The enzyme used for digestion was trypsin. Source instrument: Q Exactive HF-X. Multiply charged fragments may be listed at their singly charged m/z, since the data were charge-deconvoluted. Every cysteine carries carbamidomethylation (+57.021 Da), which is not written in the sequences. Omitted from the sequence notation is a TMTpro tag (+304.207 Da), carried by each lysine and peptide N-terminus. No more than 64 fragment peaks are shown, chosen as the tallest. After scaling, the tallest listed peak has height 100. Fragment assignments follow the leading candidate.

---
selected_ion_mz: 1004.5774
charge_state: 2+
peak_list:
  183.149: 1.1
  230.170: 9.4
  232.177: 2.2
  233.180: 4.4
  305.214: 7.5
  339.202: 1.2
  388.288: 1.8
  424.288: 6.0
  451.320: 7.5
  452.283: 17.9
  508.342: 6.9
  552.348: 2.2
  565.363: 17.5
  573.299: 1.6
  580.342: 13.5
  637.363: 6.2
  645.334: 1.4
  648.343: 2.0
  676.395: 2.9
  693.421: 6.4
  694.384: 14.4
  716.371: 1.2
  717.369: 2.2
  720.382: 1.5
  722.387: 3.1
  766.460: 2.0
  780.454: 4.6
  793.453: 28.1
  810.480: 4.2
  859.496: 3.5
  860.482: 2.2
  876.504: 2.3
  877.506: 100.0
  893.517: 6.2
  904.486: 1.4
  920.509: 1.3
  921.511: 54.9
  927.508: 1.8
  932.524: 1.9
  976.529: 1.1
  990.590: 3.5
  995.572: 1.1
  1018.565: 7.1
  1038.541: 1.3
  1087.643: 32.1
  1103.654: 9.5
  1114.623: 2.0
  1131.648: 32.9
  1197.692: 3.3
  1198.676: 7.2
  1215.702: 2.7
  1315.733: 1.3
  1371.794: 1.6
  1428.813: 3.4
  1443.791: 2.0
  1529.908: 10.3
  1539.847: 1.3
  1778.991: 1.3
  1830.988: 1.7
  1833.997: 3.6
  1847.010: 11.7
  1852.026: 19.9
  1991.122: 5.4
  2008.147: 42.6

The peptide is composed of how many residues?
The peptide is 14 residues long.

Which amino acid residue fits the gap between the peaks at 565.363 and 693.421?
They sit 128.058 apart, and that matches glutamine (Q) (residue mass 128.059).

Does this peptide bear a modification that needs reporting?
No modifications to list.

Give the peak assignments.
| m/z | ion |
|---|---|
| 305.21 | intact tag |
| 339.20 | internal QPI |
| 424.29 | a1 |
| 451.32 | y1 |
| 452.28 | b1 |
| 508.34 | y2 |
| 552.35 | a2 |
| 565.36 | y3 |
| 580.34 | b2 |
| 637.36 | b3 |
| 676.40 | y4-NH3 |
| 693.42 | y4 |
| 694.38 | b4 |
| 780.45 | y5 |
| 793.45 | b5 |
| 859.50 | y6-H2O |
| 860.48 | y6-NH3 |
| 877.51 | y6 |
| 893.52 | a6 |
| 904.49 | b6-NH3 |
| 921.51 | b6 |
| 990.59 | y7 |
| 995.57 | precursor-H2O++ |
| 1018.57 | b7 |
| 1087.64 | y8 |
| 1103.65 | a8 |
| 1114.62 | b8-NH3 |
| 1131.65 | b8 |
| 1197.69 | y9-H2O |
| 1198.68 | y9-NH3 |
| 1215.70 | y9 |
| 1315.73 | b10 |
| 1371.79 | y11 |
| 1428.81 | y12 |
| 1443.79 | b11 |
| 2008.15 | precursor |

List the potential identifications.
FQGGVQPIPSQGGK (99%)